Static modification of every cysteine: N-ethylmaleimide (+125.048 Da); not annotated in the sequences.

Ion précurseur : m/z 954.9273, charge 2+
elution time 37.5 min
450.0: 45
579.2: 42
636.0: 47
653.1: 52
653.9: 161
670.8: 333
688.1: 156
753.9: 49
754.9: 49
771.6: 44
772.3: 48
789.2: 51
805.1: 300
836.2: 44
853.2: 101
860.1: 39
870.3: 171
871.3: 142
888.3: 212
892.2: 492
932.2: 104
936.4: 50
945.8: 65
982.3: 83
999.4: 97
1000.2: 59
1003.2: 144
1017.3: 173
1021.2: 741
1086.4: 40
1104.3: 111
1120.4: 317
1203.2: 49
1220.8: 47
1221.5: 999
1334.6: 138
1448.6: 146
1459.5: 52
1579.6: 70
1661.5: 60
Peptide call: GSANMNITVESPEESDTK, probability 0.99
Elemental formula: C76H125N21O34S
Mass error: -0.9 ppm
Intensity explained: 77%
Backbone bonds with an ion: 11 of 17
Order taken from the database: G1-N4, P12-E13, S15-D16, T17-K18
Fragment annotation: {"450.0": "y4", "579.2": "y5", "805.1": "y7", "892.2": "y8", "1021.2": "y9", "1120.4": "y10", "1221.5": "y11", "1334.6": "y12", "1448.6": "y13", "1579.6": "y14", "688.1": "b7", "789.2": "b8", "888.3": "b9", "1017.3": "b10", "1104.3": "b11", "1459.5": "b14", "1661.5": "b16", "1003.2": "y9-18", "1203.2": "y11-18", "772.3": "b8-17", "870.3": "b9-18", "999.4": "b10-18", "1086.4": "b11-18", "945.8": "p-18^2+"}

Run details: Enzymatic digestion was performed using trypsin. Note that the data were acquired on Orbitrap Fusion Lumos with CID fragmentation. Fragment masses are of low resolution, good to about 0.5 m/z.